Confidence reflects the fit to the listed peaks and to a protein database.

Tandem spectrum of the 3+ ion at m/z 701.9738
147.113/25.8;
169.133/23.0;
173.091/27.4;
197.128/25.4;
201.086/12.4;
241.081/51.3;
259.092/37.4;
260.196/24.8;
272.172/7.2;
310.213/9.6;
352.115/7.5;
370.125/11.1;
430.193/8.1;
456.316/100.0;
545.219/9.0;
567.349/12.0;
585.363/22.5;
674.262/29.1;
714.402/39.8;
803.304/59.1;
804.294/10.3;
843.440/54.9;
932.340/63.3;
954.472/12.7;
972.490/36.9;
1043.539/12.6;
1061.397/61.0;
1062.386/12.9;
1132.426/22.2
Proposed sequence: KADDDEEEEAEEEEPVIK (near certain)
PTMs: none
Molecular formula: C86H134N20O41
Precursor error: -0.9 ppm
Bonds covered: 13 of 17
Source protein: RRM domain-containing protein (CHLRE_06g275100v5, A0A2K3DNK6)
Species: Chlamydomonas reinhardtii
Order not fixed by the main ion series: K1-D4, P15-V16
Assigned peaks: y1 (147.113), int PV-CO (169.133), int EA-CO (173.091), int PV (197.128), int EA (201.086), int EE-H2O (241.081), int EE (259.092), y2 (260.196), int PVI (310.213), b4 (430.193), y4 (456.316), b5 (545.219), y5-H2O (567.349), y5 (585.363), b6 (674.262), y6 (714.402), b7 (803.304), y7 (843.440), b8 (932.340), y8-H2O (954.472), y8 (972.490), y9 (1043.539), b9 (1061.397), b10 (1132.426)

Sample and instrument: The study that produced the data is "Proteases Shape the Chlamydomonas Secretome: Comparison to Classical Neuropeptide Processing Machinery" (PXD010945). Sampled organism(s): Chlamydomonas reinhardtii. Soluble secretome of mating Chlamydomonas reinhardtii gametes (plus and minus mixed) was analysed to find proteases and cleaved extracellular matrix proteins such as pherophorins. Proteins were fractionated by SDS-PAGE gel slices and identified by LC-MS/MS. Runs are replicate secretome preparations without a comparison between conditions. The sample: material: soluble secretome of mating gametes; extract: SDS-PAGE gel slice, tryptic digest. The peptides come from proteins digested with trypsin. Spectra from Orbitrap Fusion.